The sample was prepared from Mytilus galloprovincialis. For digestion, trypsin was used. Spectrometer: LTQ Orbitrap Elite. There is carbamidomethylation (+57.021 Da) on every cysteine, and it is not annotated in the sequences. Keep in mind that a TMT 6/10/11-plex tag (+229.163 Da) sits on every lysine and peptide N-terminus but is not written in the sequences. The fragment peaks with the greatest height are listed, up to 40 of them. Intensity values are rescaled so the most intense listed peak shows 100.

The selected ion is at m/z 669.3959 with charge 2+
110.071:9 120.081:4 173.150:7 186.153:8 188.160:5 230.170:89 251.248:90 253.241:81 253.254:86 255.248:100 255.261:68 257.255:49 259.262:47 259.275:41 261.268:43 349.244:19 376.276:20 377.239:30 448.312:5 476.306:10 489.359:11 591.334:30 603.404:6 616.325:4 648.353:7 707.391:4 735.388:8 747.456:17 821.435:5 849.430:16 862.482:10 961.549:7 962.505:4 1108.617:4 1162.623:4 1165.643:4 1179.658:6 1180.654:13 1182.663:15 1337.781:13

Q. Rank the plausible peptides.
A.
#1 FVDGSNLK 0.99

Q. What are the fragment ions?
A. {"y1 +K": 376.28, "y2 +L": 489.36, "y3 +N": 603.40, "y5 +GS": 747.46, "y6 +D": 862.48, "y7 +V": 961.55, "b1 +F": 377.24, "b2 +V": 476.31, "b3 +D": 591.33, "b4 +G": 648.35, "b5 +S": 735.39, "b6 +N": 849.43, "b7 +L": 962.51, "a1": 349.24, "a2": 448.31, "a5": 707.39, "a6": 821.44, "prec": 1337.78, "imm F": 120.08, "intact tag": 230.17}

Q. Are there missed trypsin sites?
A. Missed cleavages: none.